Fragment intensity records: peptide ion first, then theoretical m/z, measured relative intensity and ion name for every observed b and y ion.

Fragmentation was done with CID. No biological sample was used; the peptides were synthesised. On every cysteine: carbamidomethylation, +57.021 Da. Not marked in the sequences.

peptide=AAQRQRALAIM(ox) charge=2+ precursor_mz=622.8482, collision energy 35
m/z 271.140 intensidad 69 = b3
m/z 278.154 intensidad 24 = b5 2+
m/z 279.137 intensidad 876 = y2
m/z 350.174 intensidad 464 = y3
m/z 356.204 intensidad 721 = b6 2+
m/z 391.723 intensidad 384 = b7 2+
m/z 427.241 intensidad 952 = b4
m/z 448.265 intensidad 622 = b8 2+
m/z 463.258 intensidad 244 = y4
m/z 483.783 intensidad 3577 = b9 2+
m/z 487.782 intensidad 323 = y8 2+
m/z 534.296 intensidad 837 = y5
m/z 540.325 intensidad 10000 = b10 2+
m/z 551.811 intensidad 221 = y9 2+
m/z 555.300 intensidad 840 = b5
m/z 587.330 intensidad 457 = y10 2+
m/z 690.397 intensidad 345 = y6
m/z 711.401 intensidad 617 = b6
m/z 782.438 intensidad 88 = b7
m/z 818.455 intensidad 665 = y7
m/z 895.522 intensidad 59 = b8
m/z 966.559 intensidad 129 = b9
m/z 974.556 intensidad 30 = y8
m/z 1079.643 intensidad 246 = b10

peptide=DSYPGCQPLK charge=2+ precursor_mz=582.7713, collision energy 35
m/z 203.066 intensidad 60 = b2
m/z 260.197 intensidad 3 = y2
m/z 357.250 intensidad 426 = y3
m/z 366.130 intensidad 899 = b3
m/z 400.210 intensidad 4307 = y7 2+
m/z 463.182 intensidad 221 = b4
m/z 481.742 intensidad 3164 = y8 2+
m/z 485.308 intensidad 110 = y4
m/z 520.204 intensidad 52 = b5
m/z 525.258 intensidad 43 = y9 2+
m/z 645.339 intensidad 91 = y5
m/z 680.234 intensidad 132 = b6
m/z 702.360 intensidad 405 = y6
m/z 799.413 intensidad 10000 = y7
m/z 808.293 intensidad 328 = b7
m/z 962.476 intensidad 196 = y8
m/z 1018.430 intensidad 388 = b9

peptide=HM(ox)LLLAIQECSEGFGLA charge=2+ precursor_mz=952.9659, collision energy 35
m/z 285.102 intensidad 31 = b2
m/z 398.186 intensidad 128 = b3
m/z 407.229 intensidad 243 = y4
m/z 464.250 intensidad 540 = y5
m/z 511.270 intensidad 1188 = b4
m/z 533.292 intensidad 89 = b9 2+
m/z 593.293 intensidad 270 = y6
m/z 613.307 intensidad 136 = b10 2+
m/z 624.354 intensidad 3835 = b5
m/z 680.325 intensidad 623 = y7
m/z 695.391 intensidad 2961 = b6
m/z 721.344 intensidad 231 = b12 2+
m/z 749.855 intensidad 840 = b13 2+
m/z 808.475 intensidad 6821 = b7
m/z 823.389 intensidad 5000 = b14 2+
m/z 840.356 intensidad 1841 = y8
m/z 851.900 intensidad 10000 = b15 2+
m/z 936.534 intensidad 3933 = b8
m/z 969.398 intensidad 1697 = y9
m/z 1065.576 intensidad 1825 = b9
m/z 1097.457 intensidad 5107 = y10
m/z 1210.541 intensidad 1986 = y11
m/z 1225.607 intensidad 1207 = b10
m/z 1281.578 intensidad 1802 = y12
m/z 1312.639 intensidad 860 = b11
m/z 1394.662 intensidad 1160 = y13
m/z 1441.681 intensidad 1980 = b12
m/z 1498.703 intensidad 826 = b13
m/z 1507.746 intensidad 320 = y14
m/z 1620.830 intensidad 26 = y15
m/z 1645.771 intensidad 548 = b14
m/z 1702.793 intensidad 34 = b15

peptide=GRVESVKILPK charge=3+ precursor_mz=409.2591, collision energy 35
m/z 147.113 intensidad 2864 = y1
m/z 157.103 intensidad 276 = b3 2+
m/z 214.130 intensidad 456 = b2
m/z 221.624 intensidad 80 = b4 2+
m/z 235.670 intensidad 289 = y4 2+
m/z 244.166 intensidad 3848 = y2
m/z 265.140 intensidad 142 = b5 2+
m/z 299.718 intensidad 2002 = y5 2+
m/z 313.198 intensidad 589 = b3
m/z 349.252 intensidad 433 = y6 2+
m/z 357.250 intensidad 1755 = y3
m/z 378.722 intensidad 616 = b7 2+
m/z 392.768 intensidad 3423 = y7 2+
m/z 435.264 intensidad 4800 = b8 2+
m/z 442.241 intensidad 3118 = b4
m/z 457.289 intensidad 132 = y8 2+
m/z 470.334 intensidad 5435 = y4
m/z 491.806 intensidad 10000 = b9 2+
m/z 506.824 intensidad 1102 = y9 2+
m/z 529.273 intensidad 2148 = b5
m/z 540.332 intensidad 3999 = b10 2+
m/z 584.874 intensidad 147 = y10 2+
m/z 598.429 intensidad 2458 = y5
m/z 628.341 intensidad 7798 = b6
m/z 697.497 intensidad 38 = y6
m/z 756.436 intensidad 1232 = b7
m/z 784.529 intensidad 156 = y7
m/z 869.520 intensidad 342 = b8
m/z 982.604 intensidad 293 = b9

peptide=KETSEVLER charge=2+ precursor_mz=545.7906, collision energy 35
m/z 175.119 intensidad 2666 = y1
m/z 258.145 intensidad 2140 = b2
m/z 288.137 intensidad 5508 = b5 2+
m/z 304.162 intensidad 1737 = y2
m/z 323.182 intensidad 281 = y5 2+
m/z 359.193 intensidad 508 = b3
m/z 394.213 intensidad 349 = b7 2+
m/z 417.222 intensidad 2554 = y7 2+
m/z 417.246 intensidad 2554 = y3
m/z 446.225 intensidad 401 = b4
m/z 458.735 intensidad 1659 = b8 2+
m/z 516.314 intensidad 3945 = y4
m/z 575.267 intensidad 10000 = b5
m/z 645.357 intensidad 420 = y5
m/z 674.336 intensidad 857 = b6
m/z 732.389 intensidad 638 = y6
m/z 787.420 intensidad 624 = b7
m/z 833.436 intensidad 8945 = y7
m/z 916.462 intensidad 1389 = b8
m/z 962.479 intensidad 8457 = y8

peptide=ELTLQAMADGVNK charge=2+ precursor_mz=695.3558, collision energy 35
m/z 243.134 intensidad 514 = b2
m/z 261.156 intensidad 1521 = y2
m/z 302.158 intensidad 176 = y6 2+
m/z 344.182 intensidad 732 = b3
m/z 360.224 intensidad 464 = y3
m/z 403.197 intensidad 98 = y8 2+
m/z 417.246 intensidad 2395 = y4
m/z 457.266 intensidad 596 = b4
m/z 467.227 intensidad 472 = y9 2+
m/z 523.769 intensidad 609 = y10 2+
m/z 532.273 intensidad 3645 = y5
m/z 574.292 intensidad 2087 = y11 2+
m/z 585.324 intensidad 1473 = b5
m/z 603.310 intensidad 5767 = y6
m/z 656.361 intensidad 1549 = b6
m/z 734.350 intensidad 5728 = y7
m/z 787.402 intensidad 1912 = b7
m/z 805.387 intensidad 10000 = y8
m/z 858.439 intensidad 2681 = b8
m/z 933.446 intensidad 6733 = y9
m/z 973.466 intensidad 1254 = b9
m/z 1030.487 intensidad 482 = b10
m/z 1046.530 intensidad 1548 = y10
m/z 1129.556 intensidad 2001 = b11
m/z 1147.578 intensidad 1770 = y11
m/z 1243.599 intensidad 756 = b12
m/z 1260.662 intensidad 144 = y12

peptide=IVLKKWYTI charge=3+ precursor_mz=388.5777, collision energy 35
m/z 132.102 intensidad 280 = y1
m/z 213.160 intensidad 1454 = b2
m/z 227.673 intensidad 17 = b4 2+
m/z 233.150 intensidad 311 = y2
m/z 326.244 intensidad 38 = b3
m/z 384.760 intensidad 2 = b6 2+
m/z 396.213 intensidad 41 = y3
m/z 419.745 intensidad 220 = y6 2+
m/z 454.339 intensidad 73 = b4
m/z 466.292 intensidad 10 = b7 2+
m/z 476.287 intensidad 10000 = y7 2+
m/z 516.816 intensidad 1115 = b8 2+
m/z 525.821 intensidad 6040 = y8 2+
m/z 582.292 intensidad 37 = y4
m/z 582.434 intensidad 37 = b5
m/z 710.387 intensidad 136 = y5
m/z 768.513 intensidad 5 = b6
m/z 838.482 intensidad 65 = y6
m/z 931.576 intensidad 3 = b7

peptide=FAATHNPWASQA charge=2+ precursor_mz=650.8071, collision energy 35
m/z 218.114 intensidad 492 = y2
m/z 219.113 intensidad 145 = b2
m/z 290.150 intensidad 54 = b3
m/z 305.146 intensidad 1898 = y3
m/z 370.180 intensidad 334 = b7 2+
m/z 376.183 intensidad 1272 = y4
m/z 391.198 intensidad 271 = b4
m/z 463.219 intensidad 327 = b8 2+
m/z 498.738 intensidad 991 = b9 2+
m/z 506.236 intensidad 213 = y9 2+
m/z 528.257 intensidad 729 = b5
m/z 541.754 intensidad 718 = y10 2+
m/z 542.254 intensidad 608 = b10 2+
m/z 562.262 intensidad 1921 = y5
m/z 577.273 intensidad 103 = y11 2+
m/z 606.283 intensidad 10000 = b11 2+
m/z 642.299 intensidad 5020 = b6
m/z 659.315 intensidad 978 = y6
m/z 739.352 intensidad 304 = b7
m/z 773.358 intensidad 205 = y7
m/z 910.417 intensidad 228 = y8
m/z 925.432 intensidad 2671 = b8
m/z 996.469 intensidad 5757 = b9
m/z 1011.464 intensidad 80 = y9
m/z 1082.501 intensidad 487 = y10
m/z 1083.501 intensidad 1212 = b10